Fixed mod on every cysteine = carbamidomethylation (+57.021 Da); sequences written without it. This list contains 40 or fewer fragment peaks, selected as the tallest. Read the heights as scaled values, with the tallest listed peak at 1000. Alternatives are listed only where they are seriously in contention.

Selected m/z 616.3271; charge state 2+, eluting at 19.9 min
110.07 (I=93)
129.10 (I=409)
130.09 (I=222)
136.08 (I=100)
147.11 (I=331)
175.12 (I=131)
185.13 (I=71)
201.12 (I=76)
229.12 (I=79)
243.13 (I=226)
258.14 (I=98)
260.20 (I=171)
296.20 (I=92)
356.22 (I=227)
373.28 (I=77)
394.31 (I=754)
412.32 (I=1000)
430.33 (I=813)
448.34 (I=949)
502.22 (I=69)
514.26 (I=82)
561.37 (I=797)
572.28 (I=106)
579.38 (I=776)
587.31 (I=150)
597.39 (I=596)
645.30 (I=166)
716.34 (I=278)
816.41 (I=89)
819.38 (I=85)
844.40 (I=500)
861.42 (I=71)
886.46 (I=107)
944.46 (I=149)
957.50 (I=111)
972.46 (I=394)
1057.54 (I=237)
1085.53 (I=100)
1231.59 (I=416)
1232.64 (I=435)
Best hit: IRDEMAQQLK (confident, 99%)
Modifications: none; Calculated monoisotopic mass: 1230.6391 Da; Backbone bonds with an ion: 6 of 9; Source protein: Lamin-C isoform X1 (LOC413222, A0A7M7IPV2); Position in protein: 362-371; Taxon: Apis mellifera; Observed mass: 1230.640 Da
Annotated peaks: 129.10 y1-18 | 130.09 y1-17 | 147.11 y1 | 260.20 y2 | 514.26 b4 | 645.30 b5 | 716.34 b6 | 816.41 a7 | 844.40 b7 | 944.46 a8 | 972.46 b8 | 1057.54 a9 | 1085.53 b9

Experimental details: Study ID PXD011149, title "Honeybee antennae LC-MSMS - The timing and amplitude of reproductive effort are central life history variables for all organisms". Species of origin: Apis mellifera. Peptides were generated by digestion with trypsin. Spectra from Q Exactive.